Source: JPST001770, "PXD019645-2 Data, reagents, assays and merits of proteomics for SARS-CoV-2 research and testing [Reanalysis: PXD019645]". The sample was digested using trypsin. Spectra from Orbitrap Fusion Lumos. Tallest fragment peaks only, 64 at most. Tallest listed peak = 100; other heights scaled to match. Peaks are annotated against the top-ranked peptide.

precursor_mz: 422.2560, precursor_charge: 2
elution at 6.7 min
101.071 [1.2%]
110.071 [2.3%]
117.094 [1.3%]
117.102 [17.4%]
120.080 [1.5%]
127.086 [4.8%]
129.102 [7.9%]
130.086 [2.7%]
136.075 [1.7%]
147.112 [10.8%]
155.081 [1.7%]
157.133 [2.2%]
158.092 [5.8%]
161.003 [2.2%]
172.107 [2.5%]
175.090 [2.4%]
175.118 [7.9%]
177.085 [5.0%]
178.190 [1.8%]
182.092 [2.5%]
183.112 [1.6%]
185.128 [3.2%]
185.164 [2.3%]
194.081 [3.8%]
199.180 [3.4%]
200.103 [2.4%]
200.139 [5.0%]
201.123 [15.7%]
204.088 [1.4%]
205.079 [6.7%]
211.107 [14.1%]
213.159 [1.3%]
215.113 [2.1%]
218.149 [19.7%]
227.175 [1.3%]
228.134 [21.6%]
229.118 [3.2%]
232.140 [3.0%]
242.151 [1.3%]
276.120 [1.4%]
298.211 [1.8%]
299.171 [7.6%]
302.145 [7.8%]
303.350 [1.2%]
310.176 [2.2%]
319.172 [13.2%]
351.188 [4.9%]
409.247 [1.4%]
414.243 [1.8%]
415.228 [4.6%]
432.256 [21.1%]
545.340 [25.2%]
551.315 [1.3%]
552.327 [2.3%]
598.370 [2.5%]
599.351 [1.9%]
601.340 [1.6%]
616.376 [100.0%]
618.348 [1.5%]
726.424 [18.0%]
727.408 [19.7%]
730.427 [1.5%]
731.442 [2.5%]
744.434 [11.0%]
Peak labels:
175.12: y1+ +R
232.14: y2+ +G
319.17: y3+ +S
432.26: y4+ +L
545.34: y5+ +L
616.38: y6+ +A
744.43: y7+ +Q
228.13: b2+ +VQ
299.17: b3+ +A
158.09: y1-NH3+
215.11: y2-NH3+
302.15: y3-NH3+
414.24: y4-H2O+
415.23: y4-NH3+
598.37: y6-H2O+
599.35: y6-NH3+
726.42: y7-H2O+
727.41: y7-NH3+
211.11: b2-NH3+
200.14: a2+
157.13: int(AL-CO)
172.11: int(QA-CO)
183.11: int(LS-H2O)
185.13: int(AL)
199.18: int(LL-CO)
200.10: int(QA)
201.12: int(LS)
227.18: int(LL)
298.21: int(ALL)
101.07: immonium Q
Assignment: VQALLSGR
P(correct): 99%
Modifications: none
Molecular formula: C36H66N12O11
Theoretical neutral mass: 842.4974 Da
Precursor error: +0.1 ppm
Explained intensity: 72%